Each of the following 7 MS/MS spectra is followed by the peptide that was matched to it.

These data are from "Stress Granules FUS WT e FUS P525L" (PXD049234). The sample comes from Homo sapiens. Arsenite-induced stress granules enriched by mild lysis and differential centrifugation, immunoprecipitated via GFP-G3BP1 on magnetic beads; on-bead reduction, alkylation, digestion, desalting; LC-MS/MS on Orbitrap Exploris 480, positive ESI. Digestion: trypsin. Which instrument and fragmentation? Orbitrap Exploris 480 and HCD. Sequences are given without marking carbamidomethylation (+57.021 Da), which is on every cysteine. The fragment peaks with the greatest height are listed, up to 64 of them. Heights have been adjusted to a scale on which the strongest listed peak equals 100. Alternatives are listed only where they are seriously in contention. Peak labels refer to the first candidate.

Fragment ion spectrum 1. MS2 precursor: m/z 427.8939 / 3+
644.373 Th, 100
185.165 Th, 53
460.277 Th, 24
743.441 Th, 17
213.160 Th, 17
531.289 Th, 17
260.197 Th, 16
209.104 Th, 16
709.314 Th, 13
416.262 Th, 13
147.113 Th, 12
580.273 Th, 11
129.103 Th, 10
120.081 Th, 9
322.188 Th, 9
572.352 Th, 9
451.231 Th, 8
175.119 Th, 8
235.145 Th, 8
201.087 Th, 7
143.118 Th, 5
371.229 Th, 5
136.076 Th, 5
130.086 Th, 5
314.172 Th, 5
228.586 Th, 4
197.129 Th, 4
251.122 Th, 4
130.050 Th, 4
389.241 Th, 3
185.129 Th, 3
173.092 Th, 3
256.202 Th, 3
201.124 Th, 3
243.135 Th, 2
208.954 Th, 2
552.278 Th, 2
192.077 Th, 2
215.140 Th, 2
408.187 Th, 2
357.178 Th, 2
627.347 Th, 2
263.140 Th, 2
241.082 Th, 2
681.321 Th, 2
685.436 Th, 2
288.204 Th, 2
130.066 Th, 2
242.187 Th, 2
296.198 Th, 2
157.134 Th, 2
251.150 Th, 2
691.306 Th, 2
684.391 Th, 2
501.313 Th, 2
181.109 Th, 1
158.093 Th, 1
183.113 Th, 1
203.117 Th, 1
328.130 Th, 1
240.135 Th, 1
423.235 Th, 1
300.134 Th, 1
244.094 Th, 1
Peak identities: 147.11 = y1 +K, 260.20 = y2 +L, 389.24 = y3 +E, 460.28 = y4 +A, 209.10 = b2 +AH, 322.19 = b3 +L, 451.23 = b4 +E, 580.27 = b5 +E, 709.31 = b6 +E, 129.10 = y1-H2O, 130.09 = y1-NH3, 242.19 = y2-H2O, 371.23 = y3-H2O, 684.39 = y6-H2O, 691.31 = b6-H2O, 181.11 = a2, 423.24 = a4, 552.28 = a5, 681.32 = a6, 314.17 = int EIA
Rank 1: AHLEEEIAELK
How sure: 99%
Calculated monoisotopic mass: 1280.6612 Da
Mass error: -1.1 ppm
Intensity explained: 31%
Backbone bonds with an ion: 9 of 10
Protein match: Centrosomal protein of 128 kDa (CEP128, Q6ZU80)

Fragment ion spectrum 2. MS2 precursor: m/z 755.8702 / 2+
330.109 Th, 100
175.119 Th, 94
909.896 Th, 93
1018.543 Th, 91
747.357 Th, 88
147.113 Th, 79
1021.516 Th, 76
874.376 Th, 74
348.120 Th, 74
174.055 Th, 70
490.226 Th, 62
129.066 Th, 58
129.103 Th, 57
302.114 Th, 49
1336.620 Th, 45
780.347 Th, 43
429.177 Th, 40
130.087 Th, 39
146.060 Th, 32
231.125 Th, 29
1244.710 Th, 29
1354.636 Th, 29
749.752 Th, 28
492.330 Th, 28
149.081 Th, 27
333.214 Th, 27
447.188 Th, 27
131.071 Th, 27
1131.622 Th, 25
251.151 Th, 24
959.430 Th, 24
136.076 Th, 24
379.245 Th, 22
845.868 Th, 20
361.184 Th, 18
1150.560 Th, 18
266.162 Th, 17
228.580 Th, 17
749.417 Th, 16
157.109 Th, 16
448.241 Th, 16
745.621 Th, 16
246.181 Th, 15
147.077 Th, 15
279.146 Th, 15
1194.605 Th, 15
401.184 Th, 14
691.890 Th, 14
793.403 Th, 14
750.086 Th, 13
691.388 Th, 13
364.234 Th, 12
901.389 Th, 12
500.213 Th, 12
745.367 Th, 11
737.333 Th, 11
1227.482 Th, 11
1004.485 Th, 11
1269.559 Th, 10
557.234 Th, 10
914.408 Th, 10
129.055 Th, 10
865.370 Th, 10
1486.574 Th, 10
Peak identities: 175.12 = y1 +R, 361.18 = y3 +AD, 490.23 = y4 +E, 1194.61 = y10, 1354.64 = y11 +C, 793.40 = b6, 1021.52 = b8 +LD, 1150.56 = b9 +E, 1336.62 = b11 +AD, 157.11 = y1-H2O, 1004.49 = b8-NH3, 747.36 = p-NH3(2+), 136.08 = Y immonium
Rank 1: RCTYLVLDEADR
How sure: 99%
Calculated monoisotopic mass: 1509.7246 Da
Mass error: +0.8 ppm
Intensity explained: 25%
Backbone bonds with an ion: 6 of 11
Protein match: Probable ATP-dependent RNA helicase DDX17 (DDX17, Q92841)

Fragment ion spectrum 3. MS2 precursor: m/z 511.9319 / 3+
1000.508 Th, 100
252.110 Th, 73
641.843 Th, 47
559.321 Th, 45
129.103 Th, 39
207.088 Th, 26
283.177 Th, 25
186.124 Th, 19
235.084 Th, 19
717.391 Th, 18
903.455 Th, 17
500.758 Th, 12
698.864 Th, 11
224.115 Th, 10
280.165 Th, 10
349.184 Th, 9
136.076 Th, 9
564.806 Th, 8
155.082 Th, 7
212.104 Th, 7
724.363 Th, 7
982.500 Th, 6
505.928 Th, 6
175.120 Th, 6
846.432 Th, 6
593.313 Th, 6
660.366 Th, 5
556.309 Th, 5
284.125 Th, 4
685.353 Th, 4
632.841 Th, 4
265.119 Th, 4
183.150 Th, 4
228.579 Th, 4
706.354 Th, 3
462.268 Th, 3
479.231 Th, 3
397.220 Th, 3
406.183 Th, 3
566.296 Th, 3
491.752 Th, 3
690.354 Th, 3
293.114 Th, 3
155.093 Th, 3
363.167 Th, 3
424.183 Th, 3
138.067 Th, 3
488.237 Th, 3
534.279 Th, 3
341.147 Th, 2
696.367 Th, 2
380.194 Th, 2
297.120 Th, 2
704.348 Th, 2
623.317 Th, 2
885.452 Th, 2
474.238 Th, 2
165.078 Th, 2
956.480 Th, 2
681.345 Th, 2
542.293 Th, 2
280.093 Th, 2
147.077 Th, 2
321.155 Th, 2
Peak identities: 175.12 = y1 +R, 349.18 = y3 +SS, 462.27 = y4 +I, 559.32 = y5 +P, 280.17 = y5(2+), 660.37 = y6 +T, 717.39 = y7 +G, 846.43 = y8 +E, 903.46 = y9 +G, 1000.51 = y10 +P, 500.76 = y10(2+), 564.81 = y11(2+) +K, 641.84 = y13(2+) +PG, 698.86 = y14(2+) +N, 252.11 = b2 +HN, 406.18 = b4 +PG, 534.28 = b5 +K, 488.24 = b10(2+), 542.29 = y5-NH3, 885.45 = y9-H2O, 982.50 = y10-H2O, 491.75 = y10-H2O(2+), 632.84 = y13-H2O(2+), 690.35 = y14-NH3(2+), 235.08 = b2-NH3, 479.23 = b10-H2O(2+), 224.12 = a2, 505.93 = p-H2O(3+), 155.08 = int PG, 186.12 = int GK, 212.10 = int NP, 283.18 = int PGK, 284.13 = int PGE, 341.15 = int PGEG, 397.22 = int NPGK, 566.30 = int PGKPGE
Rank 1: HNPGKPGEGTPISSR
How sure: 99%
Calculated monoisotopic mass: 1532.7696 Da
Mass error: +2.8 ppm
Intensity explained: 77%
Backbone bonds with an ion: 12 of 14
Protein match: Zinc finger CCCH domain-containing protein 7B (ZC3H7B, Q9UGR2)

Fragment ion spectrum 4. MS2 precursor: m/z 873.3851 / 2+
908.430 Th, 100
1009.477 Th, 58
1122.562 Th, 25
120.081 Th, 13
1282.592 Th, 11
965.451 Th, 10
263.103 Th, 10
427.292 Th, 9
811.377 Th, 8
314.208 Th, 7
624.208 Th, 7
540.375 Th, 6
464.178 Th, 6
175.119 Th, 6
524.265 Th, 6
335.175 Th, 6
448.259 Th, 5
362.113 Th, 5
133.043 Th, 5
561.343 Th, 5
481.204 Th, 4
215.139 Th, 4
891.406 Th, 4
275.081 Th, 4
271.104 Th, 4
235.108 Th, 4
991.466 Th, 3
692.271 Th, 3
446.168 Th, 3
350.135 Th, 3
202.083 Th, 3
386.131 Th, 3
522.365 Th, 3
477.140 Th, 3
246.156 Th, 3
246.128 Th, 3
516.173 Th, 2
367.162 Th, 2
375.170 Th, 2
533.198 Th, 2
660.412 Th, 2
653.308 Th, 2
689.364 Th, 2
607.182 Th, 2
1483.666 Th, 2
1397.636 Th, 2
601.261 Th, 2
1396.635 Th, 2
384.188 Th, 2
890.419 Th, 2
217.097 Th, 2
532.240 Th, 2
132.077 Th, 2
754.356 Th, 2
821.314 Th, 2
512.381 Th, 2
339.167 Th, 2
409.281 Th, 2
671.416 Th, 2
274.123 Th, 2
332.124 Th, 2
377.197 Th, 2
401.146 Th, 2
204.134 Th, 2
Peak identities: 175.12 = y1 +R, 246.16 = y2 +A, 377.20 = y3 +M, 524.27 = y4 +F, 653.31 = y5 +E, 754.36 = y6 +T, 811.38 = y7 +G, 908.43 = y8 +P, 1009.48 = y9 +T, 1122.56 = y10 +I, 1282.59 = y11 +C, 1396.64 = y12 +N, 1483.67 = y13 +S, 263.10 = b2 +FD, 350.14 = b3 +S, 464.18 = b4 +N, 624.21 = b5 +C, 890.42 = y8-H2O, 891.41 = y8-NH3, 991.47 = y9-H2O, 332.12 = b3-H2O, 446.17 = b4-H2O, 607.18 = b5-NH3, 821.31 = b7-NH3, 235.11 = a2, 202.08 = int SN, 215.14 = int IT, 246.13 = int CI-CO, 274.12 = int CI, 275.08 = int NC, 362.11 = int SNC, 375.17 = int CIT, 477.14 = int DSNC, 532.24 = int PGTEF, 120.08 = F immonium, 133.04 = C(cam) immonium, 1397.64 = y12 iso1
Rank 1: FDSNCITPGTEFMAR
How sure: 99%
Calculated monoisotopic mass: 1744.7549 Da
Mass error: +0.4 ppm
Intensity explained: 77%
Backbone bonds with an ion: 13 of 14
Protein match: 5'-3' exoribonuclease 1 (XRN1, Q8IZH2)

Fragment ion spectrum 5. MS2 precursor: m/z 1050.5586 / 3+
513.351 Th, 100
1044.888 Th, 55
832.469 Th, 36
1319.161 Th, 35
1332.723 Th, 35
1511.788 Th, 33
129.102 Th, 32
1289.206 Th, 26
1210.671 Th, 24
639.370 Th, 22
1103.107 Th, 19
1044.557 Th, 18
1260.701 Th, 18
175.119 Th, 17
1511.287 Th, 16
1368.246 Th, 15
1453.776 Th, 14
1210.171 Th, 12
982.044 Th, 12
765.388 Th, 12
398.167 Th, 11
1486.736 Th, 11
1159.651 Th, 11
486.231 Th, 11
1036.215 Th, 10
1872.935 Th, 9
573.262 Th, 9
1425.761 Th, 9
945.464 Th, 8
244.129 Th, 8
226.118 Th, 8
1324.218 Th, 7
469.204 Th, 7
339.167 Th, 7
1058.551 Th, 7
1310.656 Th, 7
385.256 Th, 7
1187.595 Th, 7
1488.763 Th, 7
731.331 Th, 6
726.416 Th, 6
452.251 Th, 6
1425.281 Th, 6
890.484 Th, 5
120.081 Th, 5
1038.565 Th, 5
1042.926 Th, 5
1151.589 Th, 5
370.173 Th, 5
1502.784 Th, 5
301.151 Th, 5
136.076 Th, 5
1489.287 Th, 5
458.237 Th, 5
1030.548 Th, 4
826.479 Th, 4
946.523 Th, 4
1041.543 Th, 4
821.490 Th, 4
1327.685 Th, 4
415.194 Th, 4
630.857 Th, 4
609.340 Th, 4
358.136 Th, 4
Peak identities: 175.12 = y1 +R, 385.26 = y3 +PL, 513.35 = y4 +K, 826.48 = y7 +PTD, 639.37 = y11(2+), 832.47 = y14(2+) +CIL, 946.52 = y16(2+) +LD, 982.04 = y17(2+) +A, 1103.11 = y19(2+) +LE, 1159.65 = y20(2+) +L, 1210.17 = y21(2+) +T, 1260.70 = y22(2+) +T, 1289.21 = y23(2+) +G, 1332.72 = y24(2+) +S, 1368.25 = y25(2+) +A, 1453.78 = y27(2+) +GN, 1511.29 = y28(2+) +D, 244.13 = b2 +KD, 301.15 = b3 +G, 415.19 = b4 +N, 486.23 = b5 +A, 573.26 = b6 +S, 731.33 = b8 +GT, 945.46 = b10 +TL, 1058.55 = b11 +L, 1187.60 = b12 +E, 1486.74 = b15 +ALD, 1872.94 = b18 +CIL, 1319.16 = b25(2+), 630.86 = y11-NH3(2+), 1324.22 = y24-NH3(2+), 1502.78 = y28-NH3(2+), 226.12 = b2-H2O, 398.17 = b4-NH3, 469.20 = b5-NH3, 1310.66 = b25-NH3(2+), 458.24 = a5, 1030.55 = a11, 1044.56 = p-H2O(3+), 1044.89 = p-NH3(3+), 358.14 = int DGNA, 1210.67 = y21(2+) iso1, 1511.79 = y28(2+) iso1
Rank 1: KDGNASGTTLLEALDCILPPTRPTDKPLR
How sure: 99%
Calculated monoisotopic mass: 3148.6550 Da
Mass error: -0.3 ppm
Intensity explained: 82%
Backbone bonds with an ion: 19 of 28

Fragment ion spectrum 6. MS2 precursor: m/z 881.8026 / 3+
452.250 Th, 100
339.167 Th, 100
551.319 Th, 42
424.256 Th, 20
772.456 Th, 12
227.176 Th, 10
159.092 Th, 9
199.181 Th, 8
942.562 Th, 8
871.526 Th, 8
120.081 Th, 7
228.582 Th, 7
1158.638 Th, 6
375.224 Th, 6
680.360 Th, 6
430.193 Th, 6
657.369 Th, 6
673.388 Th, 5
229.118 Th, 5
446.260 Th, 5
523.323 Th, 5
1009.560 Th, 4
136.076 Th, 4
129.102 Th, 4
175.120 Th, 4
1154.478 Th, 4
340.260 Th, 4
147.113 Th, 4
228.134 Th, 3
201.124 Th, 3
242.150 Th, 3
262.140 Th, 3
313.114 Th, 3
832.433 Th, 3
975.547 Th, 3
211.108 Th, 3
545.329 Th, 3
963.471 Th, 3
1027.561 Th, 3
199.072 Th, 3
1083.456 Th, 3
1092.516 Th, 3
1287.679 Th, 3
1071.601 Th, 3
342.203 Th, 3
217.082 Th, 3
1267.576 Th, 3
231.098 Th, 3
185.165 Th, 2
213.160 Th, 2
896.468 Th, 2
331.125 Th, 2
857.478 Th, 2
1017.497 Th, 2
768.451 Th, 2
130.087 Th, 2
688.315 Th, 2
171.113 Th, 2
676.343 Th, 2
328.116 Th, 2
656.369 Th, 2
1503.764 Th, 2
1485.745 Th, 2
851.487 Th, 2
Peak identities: 147.11 = y1 +K, 262.14 = y2 +D, 375.22 = y3 +L, 446.26 = y4 +A, 545.33 = y5 +V, 673.39 = y6 +Q, 772.46 = y7 +V, 871.53 = y8 +V, 942.56 = y9 +A, 1071.60 = y10 +E, 1158.64 = y11 +S, 1287.68 = y12 +E, 1503.76 = y14 +DT, 227.18 = b2 +IL, 340.26 = b3 +L, 768.45 = b7, 1027.56 = b10 +TSA, 129.10 = y1-H2O, 130.09 = y1-NH3, 851.49 = b8-H2O, 1009.56 = b10-H2O, 199.18 = a2, 342.20 = int LLD
Rank 1: ILLLDEATSALDTESEAVVQVALDK
How sure: 99%
Calculated monoisotopic mass: 2642.3902 Da
Mass error: -1.6 ppm
Intensity explained: 22%
Backbone bonds with an ion: 17 of 24
Protein match: ATP-dependent translocase ABCB1 (ABCB1, P08183)

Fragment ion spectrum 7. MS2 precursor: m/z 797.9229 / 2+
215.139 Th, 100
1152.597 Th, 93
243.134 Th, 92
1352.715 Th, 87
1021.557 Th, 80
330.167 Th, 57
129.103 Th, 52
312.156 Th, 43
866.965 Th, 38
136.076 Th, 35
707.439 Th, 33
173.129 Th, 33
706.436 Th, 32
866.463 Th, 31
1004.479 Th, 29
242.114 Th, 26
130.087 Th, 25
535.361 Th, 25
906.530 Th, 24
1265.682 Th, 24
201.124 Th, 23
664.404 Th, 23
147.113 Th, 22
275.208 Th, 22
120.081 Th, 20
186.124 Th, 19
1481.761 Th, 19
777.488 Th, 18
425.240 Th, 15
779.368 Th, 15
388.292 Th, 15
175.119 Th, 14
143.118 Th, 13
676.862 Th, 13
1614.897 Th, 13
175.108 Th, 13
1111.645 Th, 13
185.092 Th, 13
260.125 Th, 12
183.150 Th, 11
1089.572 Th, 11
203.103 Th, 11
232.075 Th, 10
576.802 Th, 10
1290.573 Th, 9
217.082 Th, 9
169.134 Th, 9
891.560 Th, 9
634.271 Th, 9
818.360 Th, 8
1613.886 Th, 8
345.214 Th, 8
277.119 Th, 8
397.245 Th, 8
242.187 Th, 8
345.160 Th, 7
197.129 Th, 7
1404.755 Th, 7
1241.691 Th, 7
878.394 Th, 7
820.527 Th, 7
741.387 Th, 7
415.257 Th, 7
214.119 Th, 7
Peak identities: 147.11 = y1 +K, 275.21 = y2 +K, 388.29 = y3 +L, 535.36 = y4 +F, 664.40 = y5 +E, 777.49 = y6 +I, 906.53 = y7 +E, 1021.56 = y8 +D, 1152.60 = y9 +M, 576.80 = y9(2+), 1265.68 = y10 +L, 1352.72 = y11 +S, 676.86 = y11(2+), 1481.76 = y12 +E, 741.39 = y12(2+), 243.13 = b2 +IE, 330.17 = b3 +S, 818.36 = b7, 129.10 = y1-H2O, 130.09 = y1-NH3, 312.16 = b3-H2O, 425.24 = b4-H2O, 215.14 = a2, 173.13 = int SL-CO, 201.12 = int SL, 217.08 = int ES, 242.19 = int LK, 277.12 = int EF, 120.08 = F immonium
Rank 1: IESLMDEIEFLKK
How sure: 99%
Calculated monoisotopic mass: 1593.8324 Da
Mass error: -0.7 ppm
Intensity explained: 66%
Backbone bonds with an ion: 12 of 12
Protein match: Peripherin (PRPH, P41219)